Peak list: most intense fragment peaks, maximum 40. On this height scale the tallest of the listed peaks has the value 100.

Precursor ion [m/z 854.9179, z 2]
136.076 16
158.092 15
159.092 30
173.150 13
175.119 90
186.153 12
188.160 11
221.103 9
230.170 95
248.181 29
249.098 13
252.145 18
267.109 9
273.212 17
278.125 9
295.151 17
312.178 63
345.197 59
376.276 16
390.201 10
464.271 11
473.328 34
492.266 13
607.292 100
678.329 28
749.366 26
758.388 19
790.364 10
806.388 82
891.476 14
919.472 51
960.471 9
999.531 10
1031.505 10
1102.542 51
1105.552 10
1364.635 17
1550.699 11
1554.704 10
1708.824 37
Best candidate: (tmt)-DFDAAGIWYEHR, very strong
Modified residues: a TMT 6/10/11-plex tag on the N-terminus | Molecular formula: C76[13C]4H110N19[15N]O22 | Monoisotopic mass: 1707.8208 Da | Intensity explained: 79% | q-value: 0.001
Peaks accounted for:
136.076 16 imm(Y)
158.092 15 y1-NH3
159.092 30 imm(W)
173.150 13 ?
175.119 90 y1
186.153 12 ?
188.160 11 ?
221.103 9 ?
230.170 95 intact tag
248.181 29 ?
249.098 13 internal EH-H2O
252.145 18 ?
267.109 9 internal EH
273.212 17 ?
278.125 9 ?
295.151 17 y2-NH3
312.178 63 y2
345.197 59 b1
376.276 16 ?
390.201 10 ?
464.271 11 a2
473.328 34 ?
492.266 13 b2
607.292 100 b3
678.329 28 b4
749.366 26 b5
758.388 19 ?
790.364 10 y5
806.388 82 b6
891.476 14 a7
919.472 51 b7
960.471 9 y7
999.531 10 ?
1031.505 10 y8
1102.542 51 y9
1105.552 10 b8
1364.635 17 y11
1550.699 11 ?
1554.704 10 ?
1708.824 37 parent

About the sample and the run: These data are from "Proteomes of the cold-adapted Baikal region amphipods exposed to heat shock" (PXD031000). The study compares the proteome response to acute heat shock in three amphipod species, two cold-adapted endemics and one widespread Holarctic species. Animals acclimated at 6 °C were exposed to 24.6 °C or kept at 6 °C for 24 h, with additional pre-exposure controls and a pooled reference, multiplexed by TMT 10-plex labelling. Experimental condition: organism: Eulimnogammarus verrucosus; material: whole body; mixed conditions: heat shock (24.6 °C, 24 h), control 6 °C before and after exposition, pooled reference. Enzyme used for proteolysis: trypsin. Instrument = Q Exactive. Fragment peaks have been charge-reduced to 1+ wherever their charge could be determined.